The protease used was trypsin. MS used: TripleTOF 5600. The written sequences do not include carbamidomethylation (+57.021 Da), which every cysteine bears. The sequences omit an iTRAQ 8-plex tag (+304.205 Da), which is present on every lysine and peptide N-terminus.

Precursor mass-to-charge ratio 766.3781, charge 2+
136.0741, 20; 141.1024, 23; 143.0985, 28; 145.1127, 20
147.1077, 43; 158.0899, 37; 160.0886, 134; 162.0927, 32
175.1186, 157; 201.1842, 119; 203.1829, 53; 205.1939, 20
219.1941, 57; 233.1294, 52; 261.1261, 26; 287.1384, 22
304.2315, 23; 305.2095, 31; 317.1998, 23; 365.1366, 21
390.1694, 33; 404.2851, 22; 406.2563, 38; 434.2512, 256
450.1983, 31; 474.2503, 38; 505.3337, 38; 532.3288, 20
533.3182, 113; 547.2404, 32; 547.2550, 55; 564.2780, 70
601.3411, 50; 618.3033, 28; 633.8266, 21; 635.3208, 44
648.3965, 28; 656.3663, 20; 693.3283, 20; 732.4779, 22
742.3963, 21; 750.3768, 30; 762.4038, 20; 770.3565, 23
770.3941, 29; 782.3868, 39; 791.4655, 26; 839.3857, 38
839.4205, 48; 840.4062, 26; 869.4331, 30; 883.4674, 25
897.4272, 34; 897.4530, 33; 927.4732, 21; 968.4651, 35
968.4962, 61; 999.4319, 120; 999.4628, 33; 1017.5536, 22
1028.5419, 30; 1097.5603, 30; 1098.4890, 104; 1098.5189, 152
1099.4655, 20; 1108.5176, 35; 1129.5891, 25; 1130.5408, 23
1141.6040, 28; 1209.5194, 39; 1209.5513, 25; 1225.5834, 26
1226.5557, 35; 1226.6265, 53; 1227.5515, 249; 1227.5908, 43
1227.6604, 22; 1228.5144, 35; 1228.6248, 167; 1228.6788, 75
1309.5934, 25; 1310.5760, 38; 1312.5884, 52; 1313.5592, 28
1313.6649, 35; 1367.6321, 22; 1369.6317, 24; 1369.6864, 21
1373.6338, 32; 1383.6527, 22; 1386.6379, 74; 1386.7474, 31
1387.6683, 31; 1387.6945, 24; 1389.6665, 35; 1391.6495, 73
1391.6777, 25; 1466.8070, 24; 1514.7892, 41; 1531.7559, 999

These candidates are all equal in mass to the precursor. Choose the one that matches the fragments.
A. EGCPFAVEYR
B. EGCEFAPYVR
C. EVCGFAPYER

Option C. Matched ions (b and y): 3 for A, 3 for B and 12 for C.

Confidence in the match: secure, 99%
Peak labels:
imm Y: 136.0741
y1-NH3: 158.0899
y1: 175.1186
y2-NH3: 287.1384
int(PYE): 390.1694
a1: 406.2563
b1: 434.2512
y3-NH3: 450.1983
a2: 505.3337
b2: 533.3182
y4-NH3: 547.2550
y4: 564.2780
y5: 635.3208
b4: 750.3768
y6: 782.3868
y7: 839.4205
b5: 897.4530
b6: 968.4962
y8: 999.4319
y9: 1098.4890
parent: 1531.7559